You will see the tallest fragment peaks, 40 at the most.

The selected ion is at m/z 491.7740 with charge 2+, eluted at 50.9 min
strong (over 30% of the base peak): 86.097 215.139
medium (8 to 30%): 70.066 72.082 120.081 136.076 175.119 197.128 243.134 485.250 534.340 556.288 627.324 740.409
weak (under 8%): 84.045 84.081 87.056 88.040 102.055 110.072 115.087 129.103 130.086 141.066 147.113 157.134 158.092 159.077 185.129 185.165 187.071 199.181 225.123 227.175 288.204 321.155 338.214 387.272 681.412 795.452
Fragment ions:
| m/z | ion |
|---|---|
| 175.119 | y_1 +R |
| 485.250 | y_3 +FY |
| 556.288 | y_4 +A |
| 627.324 | y_5 +A |
| 740.409 | y_6 +L |
| 243.134 | b_2 +EL |
| 158.092 | y_1-NH3 |
| 321.155 | y_2-NH3 |
| 225.123 | b_2-H2O |
| 102.055 | a_1 |
| 215.139 | a_2 |
| 157.134 | internal-LA-CO |
| 185.129 | internal-LA |
| 199.181 | internal-LL-CO |
| 227.175 | internal-LL |
| 84.045 | Imm-E-H2O |
| 86.097 | Imm-L/I |
| 120.081 | Imm-F |
| 136.076 | Imm-Y |
Possible peptides:
- ELLAAFYR (99%)
PTMs: none | Elemental formula: C47H71N11O12 | Monoisotopic mass: 981.5284 Da | Mass error: +5.2 ppm | Matched intensity: 70% | Precursor neutral mass: 981.533 Da
Apparently also in the isolation window: ADNFFVLR/2 at m/z 491.26, with b_2 187.071, y_2 288.204, y_3 387.272, y_4 534.340, y_5 681.412, y_6 795.452

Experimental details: Proteins were digested with trypsin. The data were collected using HCD fragmentation.